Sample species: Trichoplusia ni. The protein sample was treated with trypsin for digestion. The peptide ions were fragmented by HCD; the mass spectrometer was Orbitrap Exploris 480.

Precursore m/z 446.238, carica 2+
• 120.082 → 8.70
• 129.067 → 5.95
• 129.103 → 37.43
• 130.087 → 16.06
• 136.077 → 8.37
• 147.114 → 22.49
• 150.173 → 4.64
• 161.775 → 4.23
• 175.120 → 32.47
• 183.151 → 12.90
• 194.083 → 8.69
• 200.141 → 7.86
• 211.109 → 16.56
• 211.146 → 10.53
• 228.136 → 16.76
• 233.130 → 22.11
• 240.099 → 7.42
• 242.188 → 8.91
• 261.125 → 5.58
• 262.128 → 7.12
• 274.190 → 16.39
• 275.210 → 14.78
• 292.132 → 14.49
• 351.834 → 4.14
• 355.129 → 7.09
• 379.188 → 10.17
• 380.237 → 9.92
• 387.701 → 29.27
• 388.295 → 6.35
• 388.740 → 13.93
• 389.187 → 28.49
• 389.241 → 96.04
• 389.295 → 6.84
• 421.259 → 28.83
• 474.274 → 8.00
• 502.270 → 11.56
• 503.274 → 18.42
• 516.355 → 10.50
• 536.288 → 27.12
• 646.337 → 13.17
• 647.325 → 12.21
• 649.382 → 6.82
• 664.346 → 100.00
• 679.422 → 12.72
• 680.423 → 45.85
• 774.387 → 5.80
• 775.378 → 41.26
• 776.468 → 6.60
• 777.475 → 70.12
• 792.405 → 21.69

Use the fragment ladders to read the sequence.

At charge 2+, a precursor m/z of 446.238 gives a neutral mass of 890.461 Da.

y series read C-terminus first; origin at water plus a proton (19.018):
y1 175.120: +156.102 = R
y2 274.190: +99.070 = V
y3 421.259: +147.069 = F
y4 536.288: +115.029 = D
y5 664.346: +128.058 = Q
y6 792.405: +128.059 = Q
Intact peptide (MH+) less the final y ion: 99.06 = V

The assignment is VQQDFVR, and calculation gives its mass as 890.461 Da.

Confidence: 0.99
Annotation: y1 = 175.120; y2 = 274.190; y3 = 421.259; y4 = 536.288; y5 = 664.346; y6 = 792.405; b2 = 228.136; y5-H2O = 646.337; y5-NH3 = 647.325; y6-H2O = 774.387; y6-NH3 = 775.378; y6-H2O++ = 387.701; b2-NH3 = 211.109; a2 = 200.141; immonium F = 120.082